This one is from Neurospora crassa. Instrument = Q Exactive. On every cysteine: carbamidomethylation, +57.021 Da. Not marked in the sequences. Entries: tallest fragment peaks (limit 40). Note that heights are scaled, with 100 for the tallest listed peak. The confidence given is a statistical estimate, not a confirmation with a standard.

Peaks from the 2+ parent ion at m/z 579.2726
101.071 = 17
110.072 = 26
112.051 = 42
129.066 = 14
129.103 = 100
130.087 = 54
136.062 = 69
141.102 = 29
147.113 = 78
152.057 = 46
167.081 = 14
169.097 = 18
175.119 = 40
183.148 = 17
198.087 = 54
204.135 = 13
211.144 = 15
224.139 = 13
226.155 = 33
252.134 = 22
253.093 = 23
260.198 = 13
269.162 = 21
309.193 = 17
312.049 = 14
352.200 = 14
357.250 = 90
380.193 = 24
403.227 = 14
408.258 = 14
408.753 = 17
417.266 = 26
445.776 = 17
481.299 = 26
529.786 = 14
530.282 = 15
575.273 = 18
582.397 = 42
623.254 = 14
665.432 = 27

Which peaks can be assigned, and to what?
147.113,y1+
260.198,y2+
357.250,y3+
582.397,y5+
129.066,b2+
129.103,y1-H2O+
130.087,y1-NH3+
665.432,y6-H3PO4+
198.087,b3-H3PO4+
101.071,a2+
530.282,parent-H3PO4++

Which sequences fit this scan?
1. AGS[Phospho]VT[Phospho]PKPLK, probability 99%

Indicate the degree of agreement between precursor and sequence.
The error is +1.0 ppm, given a calculated m/z of 579.2720.

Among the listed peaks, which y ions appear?
y1, y2, y3 and y5.

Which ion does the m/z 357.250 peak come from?
m/z 357.250, ion y3+, the last 3 residues (PLK), charge 1+.